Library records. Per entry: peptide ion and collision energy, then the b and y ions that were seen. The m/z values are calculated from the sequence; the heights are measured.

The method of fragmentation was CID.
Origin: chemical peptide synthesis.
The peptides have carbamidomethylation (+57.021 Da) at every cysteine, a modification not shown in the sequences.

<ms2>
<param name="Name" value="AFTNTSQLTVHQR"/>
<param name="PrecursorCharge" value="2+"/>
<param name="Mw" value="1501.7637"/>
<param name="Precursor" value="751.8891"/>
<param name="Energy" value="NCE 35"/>
<mz>219.1128 303.1775 320.1605 377.2219 434.2034 440.2365 441.2512 484.7672 535.2511 535.2911 539.3049 592.3126 622.2831 640.3525 642.8364 664.8333 716.3706 753.4366 863.4258 881.4952 964.4734 968.5272 1063.5419 1069.5748 1183.6178 1200.6007 1284.6655 1328.6593</mz>
<height>9 222 40 5 15 999 102 26 147 147 466 199 48 877 853 13 174 10 166 412 68 731 79 319 170 350 90 140</height>
<ann>"b2" "y2" "b3" "y6^2" "b4" "y3" "y7^2" "y8^2" "b5" "y9^2" "y4" "y10^2" "b6" "y5" "y11^2" "b12^2" "y12^2" "y6" "b8" "y7" "b9" "y8" "b10" "y9" "y10" "b11" "y11" "b12"</ann>
</ms2>

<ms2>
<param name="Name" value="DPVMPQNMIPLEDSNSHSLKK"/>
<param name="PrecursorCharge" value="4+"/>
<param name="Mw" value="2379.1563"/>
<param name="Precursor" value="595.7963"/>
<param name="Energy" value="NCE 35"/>
<mz>213.0870 238.1656 275.2078 312.1554 339.1771 350.2110 382.1913 388.2918 407.2325 443.1959 450.7485 452.2369 475.3239 489.9316 508.2620 533.6118 540.2487 571.6260 572.7833 612.3828 614.3123 629.3253 646.6631 668.3073 677.8517 690.3433 699.4148 723.3661 734.3937 745.3575 755.7170 782.3502 799.9140 813.4577 900.4897 913.3906 920.9647 953.4271 969.4911 1015.5167 1026.4747 1053.4851 1084.5455 1236.6116</mz>
<height>2 1 1 6 1 1 1 1 1 19 3 177 7 8 4 3 6 18 6 1 16 5 10 11 999 7 5 8 70 5 4 58 10 1 1 120 1 1 1 1 24 1 1 1</height>
<ann>"b2" "y4^2" "y2" "b3" "y9^3" "y6^2" "y10^3" "y3" "y7^2" "b4" "y8^2" "y12^3" "y4" "y13^3" "y9^2" "y14^3" "b5" "y15^3" "y10^2" "y5" "y16^3" "y11^2" "y17^3" "b6" "y12^2" "y18^3" "y6" "y19^3" "y13^2" "b20^3" "y20^3" "b7" "y14^2" "y7" "y8" "b8" "y16^2" "b17^2" "y17^2" "y9" "b9" "b19^2" "y19^2" "b11"</ann>
</ms2>

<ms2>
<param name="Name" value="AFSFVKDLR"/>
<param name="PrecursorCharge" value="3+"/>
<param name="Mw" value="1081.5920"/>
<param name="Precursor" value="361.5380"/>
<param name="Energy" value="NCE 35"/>
<mz>175.1190 202.1186 219.1128 266.1661 288.2030 306.1448 315.7003 340.6920 389.2345 398.2054 403.2299 432.7505 453.2133 506.2847 531.3250 552.2817 630.3933 680.3766 777.4617 795.4036</mz>
<height>11 2 656 35 825 27 54 20 164 75 66 73 5 999 27 11 21 1 2 1</height>
<ann>"y1" "y3^2" "b2" "y4^2" "y2" "b3" "y5^2" "b6^2" "y6^2" "b7^2" "y3" "y7^2" "b4" "y8^2" "y4" "b5" "y5" "b6" "y6" "b7"</ann>
</ms2>

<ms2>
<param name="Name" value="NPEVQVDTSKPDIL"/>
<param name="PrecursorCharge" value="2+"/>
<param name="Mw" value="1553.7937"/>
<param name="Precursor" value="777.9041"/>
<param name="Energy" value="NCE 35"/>
<mz>212.1030 245.1860 341.1456 360.2129 387.2238 440.2140 457.2657 494.2715 549.7749 558.3008 568.2725 585.3607 598.3013 655.8148 667.3409 672.3563 672.3926 712.3568 720.8827 773.4404 782.3679 883.4156 888.4673 970.4476 987.5357 1098.5426 1115.5942 1195.5953 1214.6627 1310.6223 1343.7053 1423.7063 1440.7581</mz>
<height>1 26 166 6 2 273 648 36 32 17 250 357 43 244 476 230 230 628 446 1 73 204 605 320 397 999 490 4 264 59 36 10 1</height>
<ann>"b2" "y2" "b3" "y3" "y7^2" "b4" "y4" "y9^2" "b10^2" "y10^2" "b5" "y5" "b11^2" "b12^2" "b6" "y12^2" "y6" "b13^2" "y13^2" "y7" "b7" "b8" "y8" "b9" "y9" "b10" "y10" "b11" "y11" "b12" "y12" "b13" "y13"</ann>
</ms2>

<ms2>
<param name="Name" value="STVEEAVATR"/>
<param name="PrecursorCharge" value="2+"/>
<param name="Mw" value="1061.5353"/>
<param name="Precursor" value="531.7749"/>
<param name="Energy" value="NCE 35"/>
<mz>175.1190 189.0870 259.1583 276.1666 288.1554 323.6796 347.2037 388.2009 417.1980 437.7351 446.2722 488.2589 517.3093 546.2406 617.2777 646.3519 716.3461 775.3945 787.3832 874.4629 888.4309 975.5106</mz>
<height>82 114 20 466 69 4 999 11 211 643 526 37 467 128 277 484 425 721 277 403 119 2</height>
<ann>"y1" "b2" "y5^2" "y2" "b3" "y6^2" "y3" "y7^2" "b4" "y8^2" "y4" "y9^2" "y5" "b5" "b6" "y6" "b7" "y7" "b8" "y8" "b9" "y9"</ann>
</ms2>

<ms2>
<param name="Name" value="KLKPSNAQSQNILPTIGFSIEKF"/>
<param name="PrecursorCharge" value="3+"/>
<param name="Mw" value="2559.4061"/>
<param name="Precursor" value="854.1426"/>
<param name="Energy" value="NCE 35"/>
<mz>242.1863 294.1812 312.1736 370.2267 370.2813 414.2185 423.2238 434.2560 467.3340 521.2844 536.3079 541.8013 554.3661 569.8108 598.8228 623.3399 626.3528 655.3647 668.4090 711.9068 739.4461 760.4332 803.9456 827.4298 847.4616 867.4991 867.5047 896.0098 911.4909 940.5139 947.0095 954.5367 969.5440 1004.0309 1013.0600 1041.5615 1047.5470 1069.6021 1082.5953 1096.0734 1134.1233 1138.6143 1160.1208 1196.6382 1198.1708 1216.6628 1251.6984 1309.7223 1364.7825 1422.8064 1478.8253 1519.8591 1606.8839 1620.9067 1693.9159 1733.9908</mz>
<height>5 23 7 51 51 18 18 13 12 18 19 49 25 108 80 52 112 297 40 865 109 116 38 300 5 105 105 49 23 93 22 38 101 44 46 94 20 107 81 86 210 999 274 39 99 182 283 43 33 65 31 3 1 2 1 1</height>
<ann>"b2" "y2" "y5^2" "b7^2" "b3" "y7^2" "y3" "b8^2" "b4" "y9^2" "y4" "b10^2" "b5" "y10^2" "b11^2" "y5" "y11^2" "b12^2" "b6" "b13^2" "b7" "b14^2" "y14^2" "y7" "y15^2" "b16^2" "b8" "b17^2" "y16^2" "y8" "y17^2" "b9" "b18^2" "y18^2" "b19^2" "y9" "y19^2" "b20^2" "b10" "y20^2" "b21^2" "y10" "y21^2" "b11" "b22^2" "y22^2" "y11" "b12" "y12" "b13" "y13" "b14" "y14" "b15" "y15" "b16"</ann>
</ms2>